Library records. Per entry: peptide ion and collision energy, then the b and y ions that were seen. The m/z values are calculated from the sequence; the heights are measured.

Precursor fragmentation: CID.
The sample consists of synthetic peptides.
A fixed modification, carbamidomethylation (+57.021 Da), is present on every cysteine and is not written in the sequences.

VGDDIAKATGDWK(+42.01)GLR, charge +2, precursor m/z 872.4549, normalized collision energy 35
272.124, 1% (b3)
288.203, 3% (y2)
345.224, 5% (y3)
387.151, 12% (b4)
436.230, 1% (b9++)
500.235, 8% (b5)
515.330, 8% (y4)
522.254, 1% (b11++)
571.272, 13% (b6)
587.322, 13% (y10++)
615.293, 1% (b12++)
622.841, 4% (y11++)
679.383, 27% (y12++)
699.367, 17% (b7)
700.346, 8% (b13++)
701.409, 91% (y5)
728.857, 2% (b14++)
736.896, 35% (y13++)
770.404, 25% (b8)
785.399, 1% (b15++)
794.410, 9% (y14++)
816.436, 12% (y6)
822.921, 5% (y15++)
928.473, 4% (b10)
974.505, 69% (y8)
1043.500, 38% (b11)
1045.542, 100% (y9)
1173.637, 39% (y10)
1229.580, 2% (b12)
1244.675, 36% (y11)
1357.759, 2% (y12)
1399.685, 6% (b13)
1456.707, 1% (b14)
1472.786, 1% (y13)
1569.791, 4% (b15)

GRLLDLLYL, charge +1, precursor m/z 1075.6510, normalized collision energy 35
327.214, 1% (b3)
440.298, 5% (b4)
521.333, 1% (y4)
555.325, 100% (b5)
668.409, 10% (b6)
749.444, 1% (y6)
781.493, 14% (b7)
944.556, 38% (b8)
1018.630, 1% (y8)

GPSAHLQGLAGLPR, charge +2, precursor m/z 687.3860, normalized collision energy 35
242.114, 2% (b3)
272.172, 24% (y2)
313.151, 3% (b4)
374.690, 1% (b8++)
385.256, 8% (y3)
431.233, 1% (b9++)
442.277, 30% (y4)
450.210, 29% (b5)
495.262, 1% (b11++)
513.314, 33% (y5)
531.314, 55% (y10++)
563.294, 48% (b6)
566.833, 30% (y11++)
600.330, 2% (b13++)
610.349, 14% (y12++)
626.398, 9% (y6)
658.875, 18% (y13++)
683.420, 28% (y7)
748.374, 6% (b8)
811.478, 100% (y8)
861.458, 23% (b9)
924.562, 90% (y9)
932.495, 26% (b10)
989.516, 7% (b11)
1061.621, 38% (y10)
1102.600, 45% (b12)
1132.659, 8% (y11)
1199.653, 3% (b13)
1219.691, 9% (y12)

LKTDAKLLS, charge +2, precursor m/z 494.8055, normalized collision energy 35
219.134, 6% (y2)
230.660, 1% (y4++)
242.186, 39% (b2)
329.200, 3% (b6++)
332.218, 2% (y3)
343.234, 5% (b3)
385.742, 9% (b7++)
438.263, 23% (y8++)
442.284, 75% (b8++)
458.261, 19% (b4)
460.313, 11% (y4)
529.298, 14% (b5)
531.350, 18% (y5)
646.377, 14% (y6)
657.393, 12% (b6)
747.425, 100% (y7)
770.477, 15% (b7)
875.520, 1% (y8)
883.561, 9% (b8)

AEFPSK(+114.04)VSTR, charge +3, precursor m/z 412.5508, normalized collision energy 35
201.087, 15% (b2)
231.637, 1% (y4++)
276.167, 3% (y2)
348.155, 8% (b3)
352.706, 4% (y5++)
363.199, 20% (y3)
387.693, 6% (b6++)
396.222, 3% (y6++)
437.227, 8% (b7++)
445.208, 21% (b4)
462.267, 11% (y4)
480.743, 2% (b8++)
518.283, 100% (y8++)
532.240, 1% (b5)
582.804, 3% (y9++)
774.378, 1% (b6)

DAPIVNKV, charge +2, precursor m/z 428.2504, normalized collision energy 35
187.071, 6% (b2)
284.124, 1% (b3)
335.218, 100% (y6++)
360.224, 6% (y3)
369.711, 9% (b7++)
370.737, 3% (y7++)
397.208, 3% (b4)
459.293, 5% (y4)
496.277, 3% (b5)
572.377, 3% (y5)
610.320, 1% (b6)
669.429, 16% (y6)
738.414, 9% (b7)

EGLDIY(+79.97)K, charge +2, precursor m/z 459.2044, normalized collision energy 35
147.113, 4% (y1)
187.071, 1% (b2)
300.155, 1% (b3)
366.172, 12% (y5++)
390.142, 100% (y2)
415.182, 2% (b4)
503.227, 42% (y3)
528.266, 2% (b5)
618.253, 34% (y4)
731.338, 2% (y5)
771.296, 2% (b6)

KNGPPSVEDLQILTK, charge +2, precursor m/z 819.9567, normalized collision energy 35
243.145, 1% (b2)
248.160, 7% (y2)
300.167, 1% (b3)
361.245, 16% (y3)
474.329, 12% (y4)
494.272, 3% (b5)
519.267, 3% (b10++)
573.324, 1% (y10++)
581.304, 4% (b6)
583.296, 5% (b11++)
602.387, 7% (y5)
621.851, 8% (y11++)
639.838, 9% (b12++)
670.377, 100% (y12++)
680.373, 15% (b7)
696.380, 4% (b13++)
698.888, 7% (y13++)
715.471, 49% (y6)
746.904, 18% (b14++)
755.909, 19% (y14++)
809.415, 5% (b8)
830.498, 14% (y7)
924.442, 39% (b9)
959.541, 47% (y8)
1037.526, 9% (b10)
1058.609, 11% (y9)
1145.641, 8% (y10)
1165.585, 15% (b11)
1242.694, 27% (y11)
1278.669, 22% (b12)
1339.747, 22% (y12)
1391.753, 22% (b13)
1396.768, 42% (y13)
1492.801, 9% (b14)
1510.811, 15% (y14)

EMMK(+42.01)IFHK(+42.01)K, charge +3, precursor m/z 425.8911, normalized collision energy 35
227.642, 2% (y3++)
261.090, 1% (b2)
301.176, 18% (y4++)
357.719, 94% (y5++)
392.131, 1% (b3)
442.771, 100% (y6++)
454.277, 4% (y3)
508.292, 80% (y7++)
573.812, 1% (y8++)
601.346, 2% (y4)

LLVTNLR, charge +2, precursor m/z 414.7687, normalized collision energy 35
175.119, 2% (y1)
227.175, 46% (b2)
288.203, 3% (y2)
301.685, 2% (y5++)
326.244, 10% (b3)
402.246, 4% (y3)
427.292, 3% (b4)
503.294, 26% (y4)
602.362, 100% (y5)
715.446, 3% (y6)

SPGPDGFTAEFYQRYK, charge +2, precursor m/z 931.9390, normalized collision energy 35
454.193, 7% (b5)
466.277, 3% (y3)
594.336, 4% (y4)
676.835, 1% (y10++)
705.346, 21% (y11++)
757.399, 7% (y5)
759.331, 2% (b8)
762.859, 2% (y12++)
777.355, 4% (b14++)
811.386, 21% (y13++)
830.368, 6% (b9)
839.897, 100% (y14++)
858.886, 6% (b15++)
888.423, 14% (y15++)
904.468, 16% (y6)
959.411, 2% (b10)
1033.510, 7% (y7)
1104.547, 7% (y8)
1106.479, 1% (b11)
1205.595, 11% (y9)
1352.663, 3% (y10)
1409.685, 20% (y11)
1621.765, 2% (y13)
1678.786, 3% (y14)

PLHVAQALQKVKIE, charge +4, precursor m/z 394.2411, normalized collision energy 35
148.060, 20% (y1)
174.605, 11% (b3++)
195.123, 5% (y3++)
211.144, 6% (b2)
224.139, 29% (b4++)
244.658, 11% (y4++)
248.825, 13% (y6+++)
259.658, 47% (b5++)
261.145, 28% (y2)
286.520, 1% (y7+++)
308.705, 11% (y5++)
310.199, 15% (y8+++)
323.687, 34% (b6++)
348.203, 90% (b3)
352.885, 16% (y9+++)
359.206, 59% (b7++)
372.734, 27% (y6++)
376.564, 44% (y10+++)
389.239, 10% (y3)
409.587, 27% (y11+++)
415.748, 15% (b8++)
429.276, 18% (y7++)
438.607, 13% (b12+++)
447.271, 52% (b4)
455.273, 33% (y12+++)
464.795, 52% (y8++)
476.301, 20% (b13+++)
479.777, 10% (b9++)
488.308, 59% (y4)
492.968, 100% (y13+++)
518.309, 20% (b5)
528.824, 94% (y9++)
543.825, 28% (b10++)
564.343, 82% (y10++)
593.359, 9% (b11++)
613.877, 16% (y11++)
616.403, 38% (y5)
646.367, 8% (b6)
657.406, 6% (b12++)
682.406, 3% (y12++)
717.404, 25% (b7)
744.461, 5% (y6)
830.488, 6% (b8)
857.545, 3% (y7)
928.583, 1% (y8)

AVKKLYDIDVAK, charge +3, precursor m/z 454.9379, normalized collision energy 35
147.113, 9% (y1)
171.113, 12% (b2)
218.150, 8% (y2)
270.697, 1% (b5++)
273.168, 2% (y5++)
299.208, 2% (b3)
317.218, 49% (y3)
352.229, 6% (b6++)
409.742, 26% (b7++)
412.213, 10% (y7++)
427.303, 13% (b4)
432.245, 29% (y4)
466.284, 3% (b8++)
468.755, 2% (y8++)
523.798, 99% (b9++)
532.803, 18% (y9++)
540.387, 7% (b5)
545.329, 30% (y5)
573.332, 15% (b10++)
596.850, 100% (y10++)
608.850, 10% (b11++)
646.385, 16% (y11++)
660.356, 24% (y6)
703.450, 4% (b6)
818.477, 4% (b7)
823.420, 6% (y7)
931.561, 2% (b8)
936.504, 8% (y8)
1046.588, 6% (b9)
1064.599, 4% (y9)

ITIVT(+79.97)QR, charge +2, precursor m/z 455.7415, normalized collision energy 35
175.119, 4% (y1)
215.139, 43% (b2)
303.178, 12% (y2)
328.223, 5% (b3)
348.676, 22% (y5++)
399.199, 17% (y6++)
427.292, 15% (b4)
484.192, 24% (y3)
583.260, 44% (y4)
696.344, 100% (y5)
736.364, 1% (b6)
797.392, 14% (y6)